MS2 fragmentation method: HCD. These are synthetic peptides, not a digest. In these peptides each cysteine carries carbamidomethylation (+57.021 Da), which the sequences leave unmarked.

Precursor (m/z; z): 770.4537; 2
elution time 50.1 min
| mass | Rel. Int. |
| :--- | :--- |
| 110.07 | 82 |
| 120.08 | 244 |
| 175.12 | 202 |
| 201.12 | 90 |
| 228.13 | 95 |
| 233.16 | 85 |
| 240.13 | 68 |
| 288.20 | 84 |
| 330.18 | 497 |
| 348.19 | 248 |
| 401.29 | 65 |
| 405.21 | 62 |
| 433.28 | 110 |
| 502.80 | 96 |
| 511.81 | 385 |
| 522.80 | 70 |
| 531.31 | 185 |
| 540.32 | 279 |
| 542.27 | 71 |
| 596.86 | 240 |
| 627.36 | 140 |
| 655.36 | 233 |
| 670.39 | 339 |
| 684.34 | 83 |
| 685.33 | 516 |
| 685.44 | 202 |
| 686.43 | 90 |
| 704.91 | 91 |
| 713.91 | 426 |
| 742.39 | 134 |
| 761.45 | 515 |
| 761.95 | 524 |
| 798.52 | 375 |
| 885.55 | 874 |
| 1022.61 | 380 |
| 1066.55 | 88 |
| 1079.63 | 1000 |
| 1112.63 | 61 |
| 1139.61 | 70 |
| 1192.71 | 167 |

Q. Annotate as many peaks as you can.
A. 175.12 y1 | 288.20 y2 | 401.29 y3 | 685.44 y6 | 798.52 y7 | 885.55 y8 | 1022.61 y9 | 511.81 y9^2 | 1079.63 y10 | 540.32 y10^2 | 1192.71 y11 | 596.86 y11^2 | 670.39 y12^2 | 713.91 y13^2 | 201.12 b2 | 348.19 b3 | 655.36 b6 | 742.39 b7 | 1139.61 b11 | 502.80 y9-H2O^2 | 531.31 y10-H2O^2 | 704.91 y13-H2O^2 | 330.18 b3-H2O | 627.36 a6 | 761.45 p-H2O^2 | 761.95 p-NH3^2 | 228.13 int(NI) | 405.21 int(SFIG) | 110.07 Imm-H | 120.08 Imm-F

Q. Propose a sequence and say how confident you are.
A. ISFIGHSLGNIIIR [high, 99%]

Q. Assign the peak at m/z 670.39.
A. The peak at m/z 670.39 is assigned to y12^2, which represents the last 12 residues (FIGHSLGNIIIR), charge 2+.

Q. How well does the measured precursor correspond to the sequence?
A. We calculate m/z 770.4539, so the error is -0.3 ppm.